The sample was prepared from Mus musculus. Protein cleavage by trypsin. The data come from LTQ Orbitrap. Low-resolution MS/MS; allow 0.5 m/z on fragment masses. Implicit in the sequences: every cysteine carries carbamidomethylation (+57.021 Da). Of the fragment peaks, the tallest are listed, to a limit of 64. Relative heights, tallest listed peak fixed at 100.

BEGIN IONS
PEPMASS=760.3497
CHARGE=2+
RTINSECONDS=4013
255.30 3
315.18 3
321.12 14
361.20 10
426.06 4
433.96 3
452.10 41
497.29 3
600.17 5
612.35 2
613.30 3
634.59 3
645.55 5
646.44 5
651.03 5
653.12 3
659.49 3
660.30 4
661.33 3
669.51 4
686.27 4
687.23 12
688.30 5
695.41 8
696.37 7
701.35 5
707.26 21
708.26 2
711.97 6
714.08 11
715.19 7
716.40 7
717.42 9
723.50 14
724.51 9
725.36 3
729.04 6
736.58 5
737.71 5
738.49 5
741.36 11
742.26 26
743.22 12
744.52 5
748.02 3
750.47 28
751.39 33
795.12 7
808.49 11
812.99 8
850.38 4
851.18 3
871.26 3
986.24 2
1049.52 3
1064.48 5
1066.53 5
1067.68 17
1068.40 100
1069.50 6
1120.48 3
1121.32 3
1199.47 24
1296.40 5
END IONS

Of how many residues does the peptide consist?
Residues: 12.

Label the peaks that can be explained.
497.29 = y4 | 707.26 = y6 | 808.49 = y7 | 1068.40 = y9 | 1199.47 = y10 | 600.17 = y10++ | 321.12 = b2 | 452.10 = b3 | 711.97 = b5 | 812.99 = b6 | 1296.40 = b10 | 433.96 = b3-H2O | 795.12 = b6-H2O | 751.39 = precursor-H2O++ | 708.26 = y6 iso1 | 1069.50 = y9 iso1

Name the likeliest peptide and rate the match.
- CCMPYTPICIAK(+6.02) | 0.99

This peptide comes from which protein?
Xaa-Pro aminopeptidase 1 (Xpnpep1, Q6P1B1), residues 308 to 319.

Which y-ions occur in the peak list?
y4, y6, y7, y9 and y10.

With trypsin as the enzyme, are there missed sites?
Zero.